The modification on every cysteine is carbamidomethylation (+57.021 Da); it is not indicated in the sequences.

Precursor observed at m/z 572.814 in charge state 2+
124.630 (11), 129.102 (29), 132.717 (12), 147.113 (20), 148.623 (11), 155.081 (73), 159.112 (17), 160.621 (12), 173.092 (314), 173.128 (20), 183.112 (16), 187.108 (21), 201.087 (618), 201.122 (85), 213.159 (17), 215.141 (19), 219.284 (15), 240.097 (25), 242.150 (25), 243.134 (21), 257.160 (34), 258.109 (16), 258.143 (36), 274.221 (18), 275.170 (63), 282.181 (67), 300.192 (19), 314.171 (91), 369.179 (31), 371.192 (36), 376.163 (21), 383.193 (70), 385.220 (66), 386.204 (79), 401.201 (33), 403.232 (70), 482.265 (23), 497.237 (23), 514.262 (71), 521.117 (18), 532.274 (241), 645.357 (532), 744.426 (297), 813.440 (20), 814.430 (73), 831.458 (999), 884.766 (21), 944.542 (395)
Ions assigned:
129.102  y1-H2O+
147.113  y1+
159.112  int(SV-CO)
173.092  a2+
173.128  int(IS-CO)
183.112  int(IS-H2O)
187.108  int(SV)
201.087  b2+
201.122  int(IS)
213.159  int(VL)
215.141  int(EI-CO)
240.097  int(EQ-H2O)
243.134  int(EI)
257.160  y2-H2O+
258.109  int(EQ)
258.143  y2-NH3+
275.170  y2+
282.181  int(ISV-H2O)
300.192  int(ISV)
314.171  b3+
371.192  int(LEQ)
383.193  b4-H2O+
385.220  y3-H2O+
386.204  y3-NH3+
401.201  b4+
403.232  y3+
482.265  b5-H2O+
514.262  y4-H2O+
532.274  y4+
645.357  y5+
744.426  y6+
813.440  y7-H2O+
814.430  y7-NH3+
831.458  y7+
944.542  y8+
Matches:
1. AEISVLEQQK	near certain
Formula: C49H85N13O18 | Intensity explained: 94% | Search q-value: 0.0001 | Observed mass: 1143.613 Da

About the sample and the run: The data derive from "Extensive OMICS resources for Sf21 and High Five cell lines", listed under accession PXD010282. The study covers Spodoptera frugiperda and Trichoplusia ni. Sample details: strain: High Five; material: cells; extract: tryptic peptides, high pH reversed-phase prefractionated; method: MaxQuant Andromeda peak list, HCD FTMS. The peptides come from proteins digested with trypsin. Fragment m/z values are singly charged equivalents where a charge could be assigned, and as recorded otherwise.